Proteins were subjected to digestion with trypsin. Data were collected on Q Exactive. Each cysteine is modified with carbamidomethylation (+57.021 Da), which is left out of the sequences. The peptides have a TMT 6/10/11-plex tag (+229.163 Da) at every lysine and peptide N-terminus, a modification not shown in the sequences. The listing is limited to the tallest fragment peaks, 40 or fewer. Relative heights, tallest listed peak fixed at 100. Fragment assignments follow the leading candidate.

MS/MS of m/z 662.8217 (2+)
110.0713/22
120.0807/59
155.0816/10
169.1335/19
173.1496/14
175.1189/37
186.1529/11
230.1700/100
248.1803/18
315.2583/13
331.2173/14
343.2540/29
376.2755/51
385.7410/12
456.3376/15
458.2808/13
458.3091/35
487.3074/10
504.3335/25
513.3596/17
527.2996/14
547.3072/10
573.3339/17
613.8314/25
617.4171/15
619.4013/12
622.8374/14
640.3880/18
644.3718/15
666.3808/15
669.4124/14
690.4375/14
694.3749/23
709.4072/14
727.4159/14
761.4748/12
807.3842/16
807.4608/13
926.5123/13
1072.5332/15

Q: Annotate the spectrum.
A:
y1	175.1189
b1	331.2173
b3-98	547.3072
b4-98	694.3749
b5-98	807.4608
precursor-98^2+	613.8314
imm. F	120.0807
whole tag	230.1700

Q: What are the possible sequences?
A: TFS[Phospho]FLMNR (0.95)

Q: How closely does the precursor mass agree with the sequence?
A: The theoretical value, m/z 662.8198, yields a relative error of +2.9 ppm.

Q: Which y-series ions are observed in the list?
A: y1.

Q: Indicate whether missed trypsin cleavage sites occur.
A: There are none.

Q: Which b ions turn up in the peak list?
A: b1.